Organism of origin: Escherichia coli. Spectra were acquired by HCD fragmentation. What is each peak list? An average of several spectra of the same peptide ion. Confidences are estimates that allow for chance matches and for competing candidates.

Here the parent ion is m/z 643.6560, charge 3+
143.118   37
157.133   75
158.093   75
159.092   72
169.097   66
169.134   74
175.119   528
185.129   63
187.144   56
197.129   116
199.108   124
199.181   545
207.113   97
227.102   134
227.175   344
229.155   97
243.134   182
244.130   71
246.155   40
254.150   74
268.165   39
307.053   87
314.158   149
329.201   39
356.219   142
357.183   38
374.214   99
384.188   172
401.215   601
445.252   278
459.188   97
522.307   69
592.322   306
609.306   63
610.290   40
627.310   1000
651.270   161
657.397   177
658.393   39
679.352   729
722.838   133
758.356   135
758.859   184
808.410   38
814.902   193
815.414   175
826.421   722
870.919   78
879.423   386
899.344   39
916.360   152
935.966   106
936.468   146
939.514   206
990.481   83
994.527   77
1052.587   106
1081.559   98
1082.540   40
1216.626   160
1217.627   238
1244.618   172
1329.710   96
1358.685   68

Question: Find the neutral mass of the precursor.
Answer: With 1.00728 as the proton mass, (m/z − 1.00728) × 3 = 1927.946 Da.

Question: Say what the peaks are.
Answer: y(6)+ 679.352, y(7)+ 826.421, y(1)+ 175.119, y(5)+ 592.322, y(4)+ 445.252, y(8)+ 939.514, y(14)++ 815.414, y(9)+ 1052.587, y(3)+ 374.214, y(1)-NH3+ 158.093, y(2)+ 246.155, y(7)-H2O+ 808.410, y(3)-NH3+ 357.183

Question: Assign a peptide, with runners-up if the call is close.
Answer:
- EGINC(diox)NLTLLFSFAQAR [99%]

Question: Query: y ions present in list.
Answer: y1, y2, y3, y4, y5, y6, y7, y8, y9 and y14.

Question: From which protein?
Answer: Transaldolase B (talB, P0A870), residues 149 to 165 (other genes whose proteins hold it: 1).

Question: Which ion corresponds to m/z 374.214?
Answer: m/z 374.214 represents y(3)+, namely the last 3 residues (QAR), charge 1+.